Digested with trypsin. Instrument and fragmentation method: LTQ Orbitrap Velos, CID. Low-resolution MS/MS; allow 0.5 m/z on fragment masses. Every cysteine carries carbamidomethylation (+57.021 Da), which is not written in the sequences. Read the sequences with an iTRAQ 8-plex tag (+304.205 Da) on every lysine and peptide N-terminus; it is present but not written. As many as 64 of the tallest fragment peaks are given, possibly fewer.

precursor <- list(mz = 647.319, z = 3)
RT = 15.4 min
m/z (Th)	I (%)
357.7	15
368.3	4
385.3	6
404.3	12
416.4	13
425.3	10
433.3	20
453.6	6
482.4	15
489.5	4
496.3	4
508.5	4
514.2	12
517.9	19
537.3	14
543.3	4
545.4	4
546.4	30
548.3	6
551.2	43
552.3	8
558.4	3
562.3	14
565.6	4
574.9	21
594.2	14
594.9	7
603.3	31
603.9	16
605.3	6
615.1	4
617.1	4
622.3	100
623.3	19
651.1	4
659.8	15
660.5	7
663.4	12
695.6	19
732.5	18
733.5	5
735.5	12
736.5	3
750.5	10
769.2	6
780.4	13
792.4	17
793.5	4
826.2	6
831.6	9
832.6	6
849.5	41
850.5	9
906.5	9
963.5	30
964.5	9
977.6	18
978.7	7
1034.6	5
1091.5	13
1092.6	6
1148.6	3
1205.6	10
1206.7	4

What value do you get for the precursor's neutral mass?
The calculation (m/z − 1.00728) × 3 returns 1938.935 Da.

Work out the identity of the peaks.
y6 2+ = 368.3, y3 = 404.3, y8 2+ or b5 2+ = 425.3, b1 = 433.3, y10 2+ = 482.4, b8-H2O 2+ or y11-H2O 2+ = 537.3, b2-NH3 = 545.4, y11 2+ or b8 2+ = 546.4, y4 = 551.2, y4 13C = 552.3, b2 = 562.3, b9 2+ = 574.9, b10 2+ = 603.3, y5-NH3 = 605.3, y5 = 622.3, y5 13C = 623.3, b11 2+ = 659.8, b3 = 663.4, b12 2+ = 695.6, b4-H2O = 732.5, b4-H2O 13C = 733.5, y6 = 735.5, y6 13C = 736.5, b4 = 750.5, y7 = 792.4, y7 13C = 793.5, b14 2+ = 826.2, b5 or y8 = 849.5, y9 = 906.5, y10 = 963.5, y10 13C = 964.5, b6 = 977.6, b6 13C = 978.7, b7 = 1034.6, y11 or b8 = 1091.5, b9 = 1148.6, b10 = 1205.6, b10 13C = 1206.7

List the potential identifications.
- QETSVQGGGGLAM[+15.9949]NDR: 99%

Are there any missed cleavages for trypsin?
None present.

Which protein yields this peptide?
Inner nuclear membrane protein Man1 (Lemd3, A0A8I6GK62, Rattus norvegicus), residues 308 to 323.